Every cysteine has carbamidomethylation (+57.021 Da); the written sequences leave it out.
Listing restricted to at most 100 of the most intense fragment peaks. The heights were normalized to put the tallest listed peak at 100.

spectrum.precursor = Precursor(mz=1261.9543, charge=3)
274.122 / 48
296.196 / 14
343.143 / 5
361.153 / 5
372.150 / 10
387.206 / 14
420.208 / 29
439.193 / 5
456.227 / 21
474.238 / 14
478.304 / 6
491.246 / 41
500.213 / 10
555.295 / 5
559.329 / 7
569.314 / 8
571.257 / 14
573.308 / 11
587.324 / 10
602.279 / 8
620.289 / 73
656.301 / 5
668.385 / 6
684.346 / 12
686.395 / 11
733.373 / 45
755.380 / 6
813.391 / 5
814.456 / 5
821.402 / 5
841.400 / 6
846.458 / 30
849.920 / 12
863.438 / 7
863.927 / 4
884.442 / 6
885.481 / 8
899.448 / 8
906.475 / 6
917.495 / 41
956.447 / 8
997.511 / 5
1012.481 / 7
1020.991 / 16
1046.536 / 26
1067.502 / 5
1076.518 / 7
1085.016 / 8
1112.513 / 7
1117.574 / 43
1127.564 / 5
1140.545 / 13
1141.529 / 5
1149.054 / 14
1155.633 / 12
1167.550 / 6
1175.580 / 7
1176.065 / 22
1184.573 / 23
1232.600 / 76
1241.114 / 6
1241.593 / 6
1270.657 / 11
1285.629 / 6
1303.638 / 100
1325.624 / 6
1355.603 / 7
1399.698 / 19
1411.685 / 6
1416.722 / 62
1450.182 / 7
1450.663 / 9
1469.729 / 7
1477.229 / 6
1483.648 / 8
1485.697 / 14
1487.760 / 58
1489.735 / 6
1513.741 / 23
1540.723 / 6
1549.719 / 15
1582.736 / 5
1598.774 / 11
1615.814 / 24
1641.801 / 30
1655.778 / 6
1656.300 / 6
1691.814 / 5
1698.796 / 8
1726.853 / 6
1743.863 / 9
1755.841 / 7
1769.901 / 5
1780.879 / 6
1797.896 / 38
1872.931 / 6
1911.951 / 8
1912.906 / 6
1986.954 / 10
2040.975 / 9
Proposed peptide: LCISLVQANRDENQGVNEQQALADAEALIEAGESK (near certain)
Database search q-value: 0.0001; Protein match: Annexin (PSYICH_LOCUS8750, A0A9P0GAD9); Protein's organism: Psylliodes chrysocephalus; Observed mass: 3782.841 Da
Peak annotations: 274.12 -> b2, 343.14 -> int(CIS-H2O), 361.15 -> int(CIS), 372.15 -> int(ENQ), 387.21 -> b3, 420.21 -> y4, 456.23 -> b4-H2O, 474.24 -> b4, 491.25 -> y5, 500.21 -> int(NEQQ), 559.33 -> a5, 569.31 -> b5-H2O, 587.32 -> b5, 602.28 -> y6-H2O, 620.29 -> y6, 668.39 -> b6-H2O, 686.40 -> b6, 733.37 -> y7, 814.46 -> b7, 821.40 -> b14^2, 841.40 -> b15-NH3^2, 846.46 -> y8, 849.92 -> b15^2, 863.44 -> y17-H2O^2, 863.93 -> y17-NH3^2, 885.48 -> b8, 899.45 -> b16^2, 917.50 -> y9, 1012.48 -> b18-NH3^2, 1020.99 -> b18^2, 1046.54 -> y10, 1076.52 -> b19-NH3^2, 1085.02 -> b19^2, 1117.57 -> y11, 1140.55 -> b20-NH3^2, 1149.05 -> b20^2, 1155.63 -> b10, 1175.58 -> b21-H2O^2, 1176.07 -> b21-NH3^2, 1184.57 -> b21^2, 1232.60 -> y12, 1241.11 -> b22^2, 1270.66 -> b11, 1285.63 -> y13-H2O, 1303.64 -> y13, 1325.62 -> b24-NH3^2, 1399.70 -> b12, 1416.72 -> y14, 1450.18 -> y27^2, 1485.70 -> y28^2, 1487.76 -> y15, 1513.74 -> b13, 1540.72 -> y29-H2O^2, 1549.72 -> y29^2, 1598.77 -> y16-NH3, 1615.81 -> y16, 1641.80 -> b14, 1726.85 -> y17-NH3, 1743.86 -> y17, 1769.90 -> a16, 1780.88 -> b16-NH3, 1797.90 -> b16, 1872.93 -> y18, 1911.95 -> b17, 1986.95 -> y19, 2040.98 -> b18

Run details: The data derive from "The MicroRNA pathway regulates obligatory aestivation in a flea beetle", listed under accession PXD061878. Taxonomy: Psylliodes chrysocephalus. Conditions of this sample: material: whole body, adult females (pool of 4). Proteolysis: trypsin. Fragmentation: HCD; instrument: Q Exactive.